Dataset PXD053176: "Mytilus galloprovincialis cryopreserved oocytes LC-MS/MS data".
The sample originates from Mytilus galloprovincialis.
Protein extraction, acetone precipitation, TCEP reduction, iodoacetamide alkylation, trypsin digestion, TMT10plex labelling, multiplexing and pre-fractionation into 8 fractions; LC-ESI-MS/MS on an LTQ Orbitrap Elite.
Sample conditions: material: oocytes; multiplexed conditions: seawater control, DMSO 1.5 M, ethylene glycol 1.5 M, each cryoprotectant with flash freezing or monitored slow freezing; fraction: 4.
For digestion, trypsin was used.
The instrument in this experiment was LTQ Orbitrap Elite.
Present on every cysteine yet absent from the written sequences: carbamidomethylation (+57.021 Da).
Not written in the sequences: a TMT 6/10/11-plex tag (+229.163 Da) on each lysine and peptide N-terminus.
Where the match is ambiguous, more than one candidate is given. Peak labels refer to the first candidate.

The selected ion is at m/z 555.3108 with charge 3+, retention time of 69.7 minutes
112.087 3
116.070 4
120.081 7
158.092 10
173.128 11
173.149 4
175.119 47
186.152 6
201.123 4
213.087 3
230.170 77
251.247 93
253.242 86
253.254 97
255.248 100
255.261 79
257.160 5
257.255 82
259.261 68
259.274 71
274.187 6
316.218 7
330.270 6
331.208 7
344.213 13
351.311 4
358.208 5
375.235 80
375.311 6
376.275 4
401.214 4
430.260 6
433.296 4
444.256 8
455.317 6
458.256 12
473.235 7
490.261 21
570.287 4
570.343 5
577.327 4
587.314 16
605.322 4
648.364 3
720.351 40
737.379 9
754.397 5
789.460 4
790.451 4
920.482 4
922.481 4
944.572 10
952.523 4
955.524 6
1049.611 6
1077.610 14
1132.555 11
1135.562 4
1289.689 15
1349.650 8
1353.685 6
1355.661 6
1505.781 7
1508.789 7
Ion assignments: y1 +R at 175.119; y2 +V at 274.187; y3 +T at 375.235; y4 +N(deam) at 490.261; y5 +P at 587.314; y6 +K at 944.572; b1 +N at 344.213; b2 +N at 458.256; b3 +F at 605.322; b4 +D at 720.351; b5 +K at 1077.610; b7 +PN(deam) at 1289.689; y1-NH3 at 158.092; y2-NH3 at 257.160; y3-NH3 at 358.208; y4-NH3 at 473.235; y5-NH3 at 570.287; a1 at 316.218; a2 at 430.260; a3 at 577.327; a5 at 1049.611; int. DKP at 570.343; Imm-R-NH3 at 112.087; Imm-F at 120.081; cleaved tag at 230.170
Putative IDs:
1. NNFDKPN(deam)TVR | 99%
Modifications: deamidation on N7
Calculated mass: 1662.9095 Da
Mass error: +0.6 ppm
Bond coverage: 9 of 9
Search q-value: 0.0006
Stretches of unproven order: none